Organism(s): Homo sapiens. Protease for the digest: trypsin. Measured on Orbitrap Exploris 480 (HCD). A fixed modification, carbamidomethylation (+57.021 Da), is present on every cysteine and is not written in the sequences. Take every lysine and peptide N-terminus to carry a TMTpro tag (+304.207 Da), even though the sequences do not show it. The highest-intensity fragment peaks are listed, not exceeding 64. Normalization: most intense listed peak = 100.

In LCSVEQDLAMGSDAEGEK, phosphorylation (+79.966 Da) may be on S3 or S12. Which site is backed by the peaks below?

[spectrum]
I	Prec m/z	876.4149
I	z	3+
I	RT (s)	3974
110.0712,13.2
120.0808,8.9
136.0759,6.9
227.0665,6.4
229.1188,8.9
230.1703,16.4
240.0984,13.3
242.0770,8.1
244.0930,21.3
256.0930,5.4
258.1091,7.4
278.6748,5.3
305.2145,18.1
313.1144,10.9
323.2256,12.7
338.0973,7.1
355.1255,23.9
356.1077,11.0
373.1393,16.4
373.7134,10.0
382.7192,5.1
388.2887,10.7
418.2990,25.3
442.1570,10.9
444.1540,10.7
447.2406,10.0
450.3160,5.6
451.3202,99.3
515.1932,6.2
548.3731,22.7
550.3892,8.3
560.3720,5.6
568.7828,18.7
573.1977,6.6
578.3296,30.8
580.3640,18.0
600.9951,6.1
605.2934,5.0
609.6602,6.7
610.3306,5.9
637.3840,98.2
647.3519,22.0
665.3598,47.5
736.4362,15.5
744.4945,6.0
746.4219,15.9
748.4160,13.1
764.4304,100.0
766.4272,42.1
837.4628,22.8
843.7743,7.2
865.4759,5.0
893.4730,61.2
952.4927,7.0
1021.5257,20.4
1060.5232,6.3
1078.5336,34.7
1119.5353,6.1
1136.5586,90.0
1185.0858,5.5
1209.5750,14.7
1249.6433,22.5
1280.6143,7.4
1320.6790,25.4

Ion(s) b4 at 764.4304, b5 at 893.4730 and b7 at 1136.5586: match for S12, no match for S3. Localized to S12: LCSVEQDLAMGS(ph)DAEGEK.

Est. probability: 99%
Ions assigned: internal VE = 229.12; internal EQ-H2O = 240.10; internal QD = 244.09; internal EQ = 258.11; intact tag = 305.21; b1 = 418.30; y1 = 451.32; b2 = 578.33; y2 = 580.36; y9-H3PO4^2+ = 605.29; y3 = 637.38; b3-H2O = 647.35; b3 = 665.36; a4 = 736.44; b4-H2O = 746.42; y4-H2O = 748.42; b4 = 764.43; y4 = 766.43; y5 = 837.46; a5 = 865.48; b5 = 893.47; y6 = 952.49; b6 = 1021.53; y8-H3PO4 = 1078.53; b7-NH3 = 1119.54; b7 = 1136.56; y9-H3PO4 = 1209.58; b8 = 1249.64; y10-H3PO4 = 1280.61; b9 = 1320.68